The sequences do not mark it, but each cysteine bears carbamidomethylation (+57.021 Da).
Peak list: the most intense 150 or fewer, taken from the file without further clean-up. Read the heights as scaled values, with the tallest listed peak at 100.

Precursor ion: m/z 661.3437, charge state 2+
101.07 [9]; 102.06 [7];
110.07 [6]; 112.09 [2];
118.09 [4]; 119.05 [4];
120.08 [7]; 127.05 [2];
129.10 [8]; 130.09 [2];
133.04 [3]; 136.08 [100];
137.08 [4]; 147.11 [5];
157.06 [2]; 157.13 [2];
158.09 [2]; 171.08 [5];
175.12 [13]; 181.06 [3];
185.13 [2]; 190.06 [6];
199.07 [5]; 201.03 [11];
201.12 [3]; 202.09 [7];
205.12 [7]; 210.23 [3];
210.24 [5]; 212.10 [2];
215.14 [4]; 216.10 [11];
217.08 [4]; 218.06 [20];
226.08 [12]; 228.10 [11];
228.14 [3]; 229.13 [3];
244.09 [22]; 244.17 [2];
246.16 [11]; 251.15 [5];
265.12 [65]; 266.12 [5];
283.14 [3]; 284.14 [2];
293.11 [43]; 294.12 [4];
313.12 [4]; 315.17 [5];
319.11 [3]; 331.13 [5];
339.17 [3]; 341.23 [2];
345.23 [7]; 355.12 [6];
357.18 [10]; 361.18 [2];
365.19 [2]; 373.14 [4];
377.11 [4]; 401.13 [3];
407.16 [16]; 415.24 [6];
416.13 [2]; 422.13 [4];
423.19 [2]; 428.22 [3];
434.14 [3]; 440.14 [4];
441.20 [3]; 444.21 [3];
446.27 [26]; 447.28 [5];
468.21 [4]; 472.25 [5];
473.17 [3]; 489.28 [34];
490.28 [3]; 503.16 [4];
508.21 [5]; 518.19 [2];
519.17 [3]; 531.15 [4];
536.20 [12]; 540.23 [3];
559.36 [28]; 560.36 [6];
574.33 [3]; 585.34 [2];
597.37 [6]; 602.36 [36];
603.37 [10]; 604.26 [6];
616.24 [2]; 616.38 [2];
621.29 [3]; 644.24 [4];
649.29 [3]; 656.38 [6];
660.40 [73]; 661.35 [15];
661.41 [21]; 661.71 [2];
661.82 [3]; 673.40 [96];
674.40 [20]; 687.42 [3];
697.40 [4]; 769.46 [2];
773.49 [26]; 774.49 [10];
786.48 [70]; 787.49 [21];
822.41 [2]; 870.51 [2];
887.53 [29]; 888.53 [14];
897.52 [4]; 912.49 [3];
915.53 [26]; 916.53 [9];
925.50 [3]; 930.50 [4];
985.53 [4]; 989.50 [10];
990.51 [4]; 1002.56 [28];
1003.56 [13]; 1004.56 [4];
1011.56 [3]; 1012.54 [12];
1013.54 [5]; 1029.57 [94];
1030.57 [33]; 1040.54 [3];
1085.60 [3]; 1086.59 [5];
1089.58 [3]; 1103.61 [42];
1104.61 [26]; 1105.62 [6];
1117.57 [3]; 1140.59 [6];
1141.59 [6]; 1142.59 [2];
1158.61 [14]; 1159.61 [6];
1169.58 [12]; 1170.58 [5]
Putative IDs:
1. YENELALRQSV (0.99)
Modifications: none; Molecular formula: C57H92N16O20; Calculated monoisotopic mass: 1320.6674 Da; Protein's organism: Homo sapiens; Observed mass: 1320.673 Da
What each peak is: y1 at 118.09, y2 at 205.12, y4 at 489.28, y5 at 602.36, y6 at 673.40, y7 at 786.48, y8 at 915.53, y9 at 1029.57, y10 at 1158.61, b2 at 293.11, b3 at 407.16, b4 at 536.20, b5 at 649.29, b8 at 989.50, b9 at 1117.57, y3-H2O at 315.17, y4-NH3 at 472.25, y5-NH3 at 585.34, y6-NH3 at 656.38, y7-NH3 at 769.46, y8-H2O at 897.52, y9-H2O at 1011.56, y9-NH3 at 1012.54, y10-H2O at 1140.59, b4-H2O at 518.19, b4-NH3 at 519.17, a2 at 265.12, a4 at 508.21, a5 at 621.29, a9 at 1089.58, internal LA-CO at 157.13, internal LA at 185.13, internal QS at 216.10, internal EN-H2O at 226.08, internal EN at 244.09, internal NEL-H2O at 339.17, internal ALR at 341.23, internal ENE-H2O at 355.12, internal NEL at 357.18, internal ENE at 373.14, internal NELA at 428.22, imm. Q at 101.07, imm. E at 102.06, imm. R-NH3 at 112.09, imm. Y at 136.08, imm. Y M+1 at 137.08, a2 M+1 at 266.12, b2 M+1 at 294.12, y4 M+1 at 490.28, y5 M+1 at 603.37, y6 M+1 at 674.40, y7 M+1 at 787.49, y8 M+1 at 916.53, b8 M+1 at 990.51, y9-NH3 M+1 at 1013.54, y9 M+1 at 1030.57, y10-H2O M+1 at 1141.59, y10-H2O M+2 at 1142.59, y10 M+1 at 1159.61

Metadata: The sample was prepared from Homo sapiens. Sample details: material: stimulated saliva; extract: LysC and trypsin digest; method: nano-LC C18 reversed phase, Q Exactive HF, top12 DDA HCD. Fragmented using HCD.